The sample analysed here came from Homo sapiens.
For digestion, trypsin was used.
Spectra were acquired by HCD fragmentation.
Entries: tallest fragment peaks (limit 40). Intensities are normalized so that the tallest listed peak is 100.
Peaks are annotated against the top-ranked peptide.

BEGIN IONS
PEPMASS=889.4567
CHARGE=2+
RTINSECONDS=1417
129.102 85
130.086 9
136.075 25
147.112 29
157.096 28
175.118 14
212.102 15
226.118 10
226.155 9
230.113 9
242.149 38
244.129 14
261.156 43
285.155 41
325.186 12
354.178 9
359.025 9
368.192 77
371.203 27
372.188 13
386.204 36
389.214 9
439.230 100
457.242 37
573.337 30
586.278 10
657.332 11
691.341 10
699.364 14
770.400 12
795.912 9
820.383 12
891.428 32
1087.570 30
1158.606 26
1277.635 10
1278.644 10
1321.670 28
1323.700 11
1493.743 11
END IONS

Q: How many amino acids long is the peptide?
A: Length: 16 residues.

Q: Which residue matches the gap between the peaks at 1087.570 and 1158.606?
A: gap=71.036; residue=alanine (A); residue mass=71.037

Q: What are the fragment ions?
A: y1 +K (147.112), y2 +N (261.156), y3 +Q (389.214), y5 +AI (573.337), y10 (1087.570), y11 +A (1158.606), y12 +Y (1321.670), y14 +TA (1493.743), b1 +[+43.0058]-L (157.096), b2 +Q (285.155), b3 +T (386.204), b4 +A (457.242), b6 +YA (691.341), y1-NH3 (130.086), y2-NH3 (244.129), y3-H2O (371.203), y3-NH3 (372.188), b3-H2O (368.192), b4-H2O (439.230), a1 (129.102), internal QT-H2O (212.102), internal QT (230.113), internal IQ (242.149), imm(Y) (136.075)

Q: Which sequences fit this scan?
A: {"[+43.0058]-LQTAYAGEKAEAIQNK": 0.99}

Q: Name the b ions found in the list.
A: b1, b2, b3, b4 and b6.